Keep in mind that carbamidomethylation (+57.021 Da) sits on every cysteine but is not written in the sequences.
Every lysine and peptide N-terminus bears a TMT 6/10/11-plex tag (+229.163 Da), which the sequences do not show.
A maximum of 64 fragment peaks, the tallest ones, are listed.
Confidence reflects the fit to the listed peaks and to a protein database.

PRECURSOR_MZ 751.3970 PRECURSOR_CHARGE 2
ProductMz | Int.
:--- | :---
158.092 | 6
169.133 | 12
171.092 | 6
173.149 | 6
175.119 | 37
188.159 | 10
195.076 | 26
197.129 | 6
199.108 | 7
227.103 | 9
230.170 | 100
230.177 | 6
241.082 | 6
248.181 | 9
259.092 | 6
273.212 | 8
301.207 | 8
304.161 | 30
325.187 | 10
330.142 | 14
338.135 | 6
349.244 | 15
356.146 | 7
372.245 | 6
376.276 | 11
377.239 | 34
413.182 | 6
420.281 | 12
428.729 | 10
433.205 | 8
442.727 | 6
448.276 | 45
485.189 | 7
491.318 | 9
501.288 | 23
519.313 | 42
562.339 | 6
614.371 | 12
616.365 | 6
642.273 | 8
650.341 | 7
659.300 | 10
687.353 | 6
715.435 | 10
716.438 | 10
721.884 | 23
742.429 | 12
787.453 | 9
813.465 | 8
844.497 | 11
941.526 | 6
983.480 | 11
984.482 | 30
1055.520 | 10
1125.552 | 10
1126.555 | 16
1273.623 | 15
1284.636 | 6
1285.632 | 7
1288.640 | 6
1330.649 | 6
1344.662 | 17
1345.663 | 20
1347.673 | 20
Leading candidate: FAAPVQPEEER (99%)
Mass error: +1.3 ppm | Intensity explained: 48% | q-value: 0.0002 | From protein: Microtubule-associated protein 2 (Map2, P15146) | Organism: Rattus norvegicus
Peak labels: 158.092 = y1-NH3 | 175.119 = y1 | 230.170 = cleaved tag | 304.161 = y2 | 325.187 = internal PVQ | 338.135 = internal PEE-H2O | 349.244 = a1 | 356.146 = internal PEE | 377.239 = b1 | 420.281 = a2 | 433.205 = y3 | 448.276 = b2 | 485.189 = internal PEEE | 491.318 = a3 | 519.313 = b3 | 616.365 = b4 | 642.273 = y5-NH3 | 659.300 = y5 | 715.435 = b5 | 983.480 = y8 | 1125.552 = y10

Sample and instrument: Biological source: Rattus norvegicus. The sample: material: whole brain. Protease for the digest: trypsin. These are HCD spectra acquired on Orbitrap Fusion.